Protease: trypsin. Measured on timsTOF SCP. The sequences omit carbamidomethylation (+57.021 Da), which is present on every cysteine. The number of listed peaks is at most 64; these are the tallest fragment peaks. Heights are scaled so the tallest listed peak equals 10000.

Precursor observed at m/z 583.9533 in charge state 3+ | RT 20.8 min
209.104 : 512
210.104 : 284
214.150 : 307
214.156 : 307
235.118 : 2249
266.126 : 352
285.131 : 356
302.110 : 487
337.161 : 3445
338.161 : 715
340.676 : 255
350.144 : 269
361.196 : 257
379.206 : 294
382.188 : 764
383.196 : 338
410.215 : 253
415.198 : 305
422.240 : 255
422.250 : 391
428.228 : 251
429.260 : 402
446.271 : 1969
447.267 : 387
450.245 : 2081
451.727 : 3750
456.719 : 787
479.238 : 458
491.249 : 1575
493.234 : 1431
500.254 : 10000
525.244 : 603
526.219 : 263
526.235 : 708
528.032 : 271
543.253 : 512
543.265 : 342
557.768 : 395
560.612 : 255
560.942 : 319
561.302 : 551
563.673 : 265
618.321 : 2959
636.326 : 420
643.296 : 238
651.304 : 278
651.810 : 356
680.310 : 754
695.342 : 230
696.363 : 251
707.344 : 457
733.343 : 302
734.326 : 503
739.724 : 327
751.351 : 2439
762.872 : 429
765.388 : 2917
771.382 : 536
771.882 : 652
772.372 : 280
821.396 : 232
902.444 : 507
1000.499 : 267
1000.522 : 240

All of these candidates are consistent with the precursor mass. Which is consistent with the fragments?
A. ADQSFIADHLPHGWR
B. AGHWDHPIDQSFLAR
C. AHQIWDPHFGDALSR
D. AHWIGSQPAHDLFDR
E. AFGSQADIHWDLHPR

C.

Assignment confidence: 0.99
What each peak is:
y9++: 500.25
y8++: 451.73
b3: 337.16
y6: 618.32
y7: 765.39
b6: 751.35
internal PH: 235.12
b4: 450.25
y4: 446.27
y9-H2O++: 491.25
b8++: 493.23
internal PHF: 382.19
y13++ 13C: 771.88
y5: 561.30
y13++: 771.38
b2: 209.10
internal QIWD: 543.25
y8: 902.44
b6-NH3: 734.33
y12++: 707.34
y13-NH3++: 762.87
b5: 636.33
y10++: 557.77
a4: 422.25
internal HQ: 266.13
y7++: 383.20
internal IWD: 415.20
b6-H2O: 733.34
internal HQI: 379.21
internal DPH: 350.14
internal QIW: 428.23